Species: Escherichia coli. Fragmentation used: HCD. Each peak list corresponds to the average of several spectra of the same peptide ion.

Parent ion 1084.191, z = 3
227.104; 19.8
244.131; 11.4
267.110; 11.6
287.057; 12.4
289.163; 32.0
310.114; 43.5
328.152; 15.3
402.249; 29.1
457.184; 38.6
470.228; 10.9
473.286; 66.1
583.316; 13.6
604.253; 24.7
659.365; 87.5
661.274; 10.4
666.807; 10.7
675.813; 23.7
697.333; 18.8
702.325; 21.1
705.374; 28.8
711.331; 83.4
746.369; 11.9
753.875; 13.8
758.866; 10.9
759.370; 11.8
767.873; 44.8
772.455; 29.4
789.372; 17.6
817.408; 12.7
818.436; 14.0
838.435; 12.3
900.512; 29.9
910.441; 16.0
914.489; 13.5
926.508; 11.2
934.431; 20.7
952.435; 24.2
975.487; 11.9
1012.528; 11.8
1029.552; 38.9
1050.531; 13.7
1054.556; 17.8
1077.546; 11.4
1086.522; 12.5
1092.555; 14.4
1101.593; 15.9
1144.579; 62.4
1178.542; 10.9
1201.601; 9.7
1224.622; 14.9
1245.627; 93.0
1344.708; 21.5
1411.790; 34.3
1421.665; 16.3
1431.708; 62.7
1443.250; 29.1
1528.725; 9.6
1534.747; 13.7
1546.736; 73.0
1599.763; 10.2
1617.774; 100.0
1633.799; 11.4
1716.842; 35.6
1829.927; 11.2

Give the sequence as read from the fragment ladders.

Precursor m/z 1084.191, charge 3+, neutral mass 3249.551 Da.

The y-ion series, read from the C-terminus, with a start of 19.018 (water plus a proton):
y2 289.163: +270.145 = a gap that could be N + R
y3 402.249: +113.086 = L/I
y4 473.286: +71.037 = A
y5 659.365: +186.079 = W
y6 772.455: +113.090 = L/I
y7 900.512: +128.057 = Q
y8 1029.552: +129.040 = E
y9 1144.579: +115.027 = D
y10 1245.627: +101.048 = T
y11 1431.708: +186.081 = W
y12 1546.736: +115.028 = D
y13 1617.774: +71.038 = A
y14 1716.842: +99.068 = V
y15 1829.927: +113.085 = L/I
Last y ion to MH+: 1420.63 = a stretch that the mass alone does not identify

b series (read from the N-terminus; start 1.007, a proton):
b(n) 310.114: +309.107 = a stretch that the mass alone does not identify
b(n) 457.184: +147.070 = F
b(n) 604.253: +147.069 = F
b(n) 661.274: +57.021 = G
b(n) 789.372: +128.098 = K
b(n) 952.435: +163.063 = Y
b(n) 1178.542: +226.107 = a gap that could be E + P
b(n) 1421.665: +243.123 = a gap that could be D + K, or R + S
b(n) 1534.747: +113.082 = L/I
b(n) 1633.799: +99.052 = V

Partial sequence: [309.107]FFGKY[226.107][243.123]LVADWTDEQLWAL[270.145]. Mass does not tell L from I, so L stands for either.

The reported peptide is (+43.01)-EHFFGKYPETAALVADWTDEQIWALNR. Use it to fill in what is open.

309.107 Da is (+43.01)-EH, whose residues add up to 309.107.
226.107 Da is PE, whose residues add up to 226.095.
243.123 Da is TAA, whose residues add up to 243.122.
270.145 Da is NR, whose residues add up to 270.144.
The whole peptide comes to 3249.552 Da, against 3249.551 measured.

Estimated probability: 99%
Assignments:
227.104: internal PE
244.131: internal TAA
289.163: y2
310.114: b2
328.152: internal PET
402.249: y3
457.184: b3
470.228: internal PETAA
473.286: y4
583.316: internal PETAAL
604.253: b4
659.365: y5
661.274: b5
666.807: b11-H2O²⁺
675.813: b11²⁺
702.325: b12-H2O²⁺
711.331: b12²⁺
758.866: b13-H2O²⁺
759.370: b13-H2O²⁺ isotope
767.873: b13²⁺
772.455: y6
789.372: b6
817.408: b14²⁺
900.512: y7
910.441: b16²⁺
934.431: b7-H2O
952.435: b7
1012.528: y8-NH3
1029.552: y8
1144.579: y9
1178.542: b9
1245.627: y10
1421.665: b12
1431.708: y11
1528.725: y12-H2O
1534.747: b13
1546.736: y12
1599.763: y13-H2O
1617.774: y13
1633.799: b14
1716.842: y14
1829.927: y15